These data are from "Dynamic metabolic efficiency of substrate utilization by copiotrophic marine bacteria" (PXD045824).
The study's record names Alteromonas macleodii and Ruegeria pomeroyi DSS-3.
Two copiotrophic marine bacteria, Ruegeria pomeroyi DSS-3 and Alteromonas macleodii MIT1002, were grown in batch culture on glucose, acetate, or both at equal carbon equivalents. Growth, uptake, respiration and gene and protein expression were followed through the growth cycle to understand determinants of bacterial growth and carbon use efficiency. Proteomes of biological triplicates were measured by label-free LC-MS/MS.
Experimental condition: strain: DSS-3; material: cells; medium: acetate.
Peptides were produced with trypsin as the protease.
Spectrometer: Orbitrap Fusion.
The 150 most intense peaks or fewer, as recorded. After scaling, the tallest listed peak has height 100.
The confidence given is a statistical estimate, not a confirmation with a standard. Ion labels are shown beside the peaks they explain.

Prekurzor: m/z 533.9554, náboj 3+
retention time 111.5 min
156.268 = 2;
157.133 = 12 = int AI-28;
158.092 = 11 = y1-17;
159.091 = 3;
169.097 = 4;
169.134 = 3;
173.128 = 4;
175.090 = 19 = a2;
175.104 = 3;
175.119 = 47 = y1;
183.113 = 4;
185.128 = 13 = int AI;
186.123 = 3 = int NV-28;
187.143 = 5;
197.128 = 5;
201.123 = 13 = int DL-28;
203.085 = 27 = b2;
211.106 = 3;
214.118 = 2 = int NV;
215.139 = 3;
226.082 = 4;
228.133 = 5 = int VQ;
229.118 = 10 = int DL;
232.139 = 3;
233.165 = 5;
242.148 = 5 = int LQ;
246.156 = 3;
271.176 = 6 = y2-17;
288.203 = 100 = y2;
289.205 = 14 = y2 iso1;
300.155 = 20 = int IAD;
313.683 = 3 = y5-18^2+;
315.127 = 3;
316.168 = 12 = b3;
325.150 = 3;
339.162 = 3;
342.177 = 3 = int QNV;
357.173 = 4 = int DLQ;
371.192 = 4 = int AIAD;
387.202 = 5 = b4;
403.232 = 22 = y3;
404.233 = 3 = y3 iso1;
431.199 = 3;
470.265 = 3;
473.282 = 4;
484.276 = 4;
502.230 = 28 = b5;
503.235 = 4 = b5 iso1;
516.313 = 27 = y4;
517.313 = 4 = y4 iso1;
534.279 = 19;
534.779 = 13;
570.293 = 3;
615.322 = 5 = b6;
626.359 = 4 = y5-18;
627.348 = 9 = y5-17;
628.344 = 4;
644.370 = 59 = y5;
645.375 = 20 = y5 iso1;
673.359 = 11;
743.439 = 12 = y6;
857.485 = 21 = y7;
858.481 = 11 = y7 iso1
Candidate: MAIADLQNVQIDLR 0.99
PTMs: none
Chemical formula: C68H118N20O22S
Error: -0.4 ppm
Explained intensity: 82%
Bond coverage: 12 of 13
From protein: Leucine-binding protein domain-containing protein (SPO0398, Q5LWE4)
Protein positions: 73-86
Taxon: Ruegeria pomeroyi
Measured neutral mass: 1598.844 Da
Order not fixed by the main ion series: M1-A2